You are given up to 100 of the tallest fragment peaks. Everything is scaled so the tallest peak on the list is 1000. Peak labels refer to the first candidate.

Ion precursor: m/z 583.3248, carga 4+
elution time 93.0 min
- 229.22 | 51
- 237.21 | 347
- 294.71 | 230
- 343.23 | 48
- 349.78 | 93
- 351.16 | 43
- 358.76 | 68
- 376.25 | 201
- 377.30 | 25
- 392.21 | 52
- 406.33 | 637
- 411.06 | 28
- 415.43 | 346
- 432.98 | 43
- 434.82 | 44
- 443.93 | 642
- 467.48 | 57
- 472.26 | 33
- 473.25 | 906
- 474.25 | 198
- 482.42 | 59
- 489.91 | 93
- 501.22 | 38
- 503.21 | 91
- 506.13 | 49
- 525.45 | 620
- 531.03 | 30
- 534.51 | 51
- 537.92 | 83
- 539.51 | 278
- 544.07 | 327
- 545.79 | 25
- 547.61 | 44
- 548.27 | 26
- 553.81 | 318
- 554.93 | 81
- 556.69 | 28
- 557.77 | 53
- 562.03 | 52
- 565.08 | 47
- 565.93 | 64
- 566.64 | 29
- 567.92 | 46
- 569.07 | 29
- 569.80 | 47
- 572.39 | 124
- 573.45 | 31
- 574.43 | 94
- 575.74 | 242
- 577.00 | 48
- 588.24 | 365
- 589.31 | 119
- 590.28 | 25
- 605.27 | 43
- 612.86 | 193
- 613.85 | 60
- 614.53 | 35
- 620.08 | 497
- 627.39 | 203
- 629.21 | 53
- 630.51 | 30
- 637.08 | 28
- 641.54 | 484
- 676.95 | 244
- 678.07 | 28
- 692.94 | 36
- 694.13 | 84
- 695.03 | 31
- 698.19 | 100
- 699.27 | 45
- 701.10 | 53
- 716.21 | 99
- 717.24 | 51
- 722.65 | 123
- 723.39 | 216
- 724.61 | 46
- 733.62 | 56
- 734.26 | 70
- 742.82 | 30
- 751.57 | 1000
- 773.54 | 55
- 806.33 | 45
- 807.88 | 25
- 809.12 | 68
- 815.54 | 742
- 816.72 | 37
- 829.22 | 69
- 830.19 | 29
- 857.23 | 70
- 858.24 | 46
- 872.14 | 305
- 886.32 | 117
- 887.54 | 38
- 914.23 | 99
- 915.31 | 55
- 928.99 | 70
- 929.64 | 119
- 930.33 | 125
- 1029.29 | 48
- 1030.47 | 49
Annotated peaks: 237.21 = y(2)²⁺, 294.71 = y(3)²⁺, 343.23 = b(1), 376.25 = y(1), 377.30 = y(1) M+1, 443.93 = b(7)²⁺ or b(2), 473.25 = y(2), 474.25 = y(2) M+1, 489.91 = y(6)²⁺, 501.22 = b(3), 525.45 = b(8)²⁺, 539.51 = y(7)²⁺, 553.81 = b(9)²⁺, 588.24 = y(3), 589.31 = y(3) M+1, 612.86 = y(8)²⁺, 627.39 = b(10)²⁺, 629.21 = b(4), 641.54 = y(9)²⁺, 676.95 = b(11)²⁺, 698.19 = b(5)-H2O, 716.21 = b(5), 717.24 = b(5) M+1, 722.65 = y(10)²⁺, 751.57 = y(11)²⁺, 815.54 = b(13)²⁺, 872.14 = b(14)²⁺, 886.32 = b(7), 929.64 = b(15)²⁺
Best match: [TMT6plex]-ITGQSLGYGFVNYIDPK[TMT6plex] (0.99)
Precursor error: -1.0 ppm
Matched intensity: 59%
Bond coverage: 14 of 16
Precursor neutral mass: 2329.270 Da

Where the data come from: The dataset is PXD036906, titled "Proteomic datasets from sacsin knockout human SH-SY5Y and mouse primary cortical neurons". Derived from Mus musculus. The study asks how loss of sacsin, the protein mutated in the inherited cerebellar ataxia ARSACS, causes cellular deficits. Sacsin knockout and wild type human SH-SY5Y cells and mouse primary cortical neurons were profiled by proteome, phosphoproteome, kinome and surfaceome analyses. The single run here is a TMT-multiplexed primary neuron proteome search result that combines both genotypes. Digestion enzyme: trypsin. Fragmentation mode: CID. The fragment scans are low resolution (about ±0.5 m/z).